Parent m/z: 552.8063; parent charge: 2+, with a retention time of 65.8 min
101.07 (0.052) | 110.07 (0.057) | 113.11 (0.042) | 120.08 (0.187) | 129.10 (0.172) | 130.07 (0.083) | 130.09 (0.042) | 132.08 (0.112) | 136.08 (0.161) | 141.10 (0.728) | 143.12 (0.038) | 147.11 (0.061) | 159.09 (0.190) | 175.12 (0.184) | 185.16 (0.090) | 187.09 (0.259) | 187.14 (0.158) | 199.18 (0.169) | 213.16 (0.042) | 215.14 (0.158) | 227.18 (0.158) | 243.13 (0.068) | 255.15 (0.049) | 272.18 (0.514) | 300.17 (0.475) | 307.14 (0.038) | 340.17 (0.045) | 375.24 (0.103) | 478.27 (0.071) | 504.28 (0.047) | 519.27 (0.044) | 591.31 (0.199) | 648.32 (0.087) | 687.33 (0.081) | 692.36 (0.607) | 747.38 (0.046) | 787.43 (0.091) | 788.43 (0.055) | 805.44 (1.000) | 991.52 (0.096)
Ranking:
* LWLTSESLR: 99%
Formula: C50H81N13O15; Residues the ladder does not order: S7-L8
Fragment ions: immonium W 159.09; y1 175.12; int(LT-CO) 187.14; int(LT) 215.14; a2 272.18; b2 300.17; y3 375.24; y4 504.28; y5 591.31; y6 692.36; y7-H2O 787.43; y7 805.44; y8 991.52

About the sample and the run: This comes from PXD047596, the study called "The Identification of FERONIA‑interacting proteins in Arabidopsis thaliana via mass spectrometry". The sample material stems from Arabidopsis thaliana. Enzyme used for proteolysis: trypsin. Spectra were recorded on Q Exactive HF-X using HCD fragmentation.